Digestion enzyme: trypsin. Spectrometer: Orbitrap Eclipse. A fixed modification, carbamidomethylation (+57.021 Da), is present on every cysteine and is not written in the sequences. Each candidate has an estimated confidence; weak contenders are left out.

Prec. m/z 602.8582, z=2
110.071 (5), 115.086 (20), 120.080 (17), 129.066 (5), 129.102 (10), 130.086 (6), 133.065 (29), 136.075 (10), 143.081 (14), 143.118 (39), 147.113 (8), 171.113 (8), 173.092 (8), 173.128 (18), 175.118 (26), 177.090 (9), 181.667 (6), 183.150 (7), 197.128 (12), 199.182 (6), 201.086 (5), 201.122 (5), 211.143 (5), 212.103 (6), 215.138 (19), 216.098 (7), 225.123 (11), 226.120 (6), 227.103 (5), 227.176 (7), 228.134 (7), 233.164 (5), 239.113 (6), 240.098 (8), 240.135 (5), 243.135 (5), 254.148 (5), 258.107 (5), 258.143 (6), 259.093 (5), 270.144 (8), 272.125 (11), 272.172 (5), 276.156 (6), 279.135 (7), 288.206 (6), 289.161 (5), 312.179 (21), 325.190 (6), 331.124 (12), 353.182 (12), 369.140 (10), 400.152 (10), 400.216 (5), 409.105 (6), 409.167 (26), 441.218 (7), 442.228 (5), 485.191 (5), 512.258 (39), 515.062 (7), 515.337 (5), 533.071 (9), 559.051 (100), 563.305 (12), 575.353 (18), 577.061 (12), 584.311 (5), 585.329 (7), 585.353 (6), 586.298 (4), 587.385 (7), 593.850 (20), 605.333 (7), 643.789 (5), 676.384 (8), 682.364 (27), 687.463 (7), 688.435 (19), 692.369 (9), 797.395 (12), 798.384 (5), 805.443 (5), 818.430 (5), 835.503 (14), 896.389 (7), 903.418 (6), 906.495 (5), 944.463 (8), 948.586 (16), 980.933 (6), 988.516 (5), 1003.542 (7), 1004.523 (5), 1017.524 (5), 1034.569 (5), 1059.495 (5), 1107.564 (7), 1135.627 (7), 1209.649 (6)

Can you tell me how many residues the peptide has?
Peptide length = 10 residues.

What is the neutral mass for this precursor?
That works out to 1203.702 Da: (m/z − 1.00728) × 2.

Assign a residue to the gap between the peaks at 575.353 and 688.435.
The two peaks differ by 113.082; this matches leucine or isoleucine (L/I), residue mass 113.084.

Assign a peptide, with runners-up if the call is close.
  QQLFLSSLLR | 0.99

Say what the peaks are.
{"120.080": "imm(F)", "175.118": "y1", "239.113": "b2-H2O", "240.098": "b2-NH3", "288.206": "y2", "353.182": "b3-NH3", "575.353": "y5", "593.850": "precursor-H2O++", "688.435": "y6", "835.503": "y7", "948.586": "y8"}

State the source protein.
Conserved protein (Rv0822c, I6WZI4), residues 416 to 425.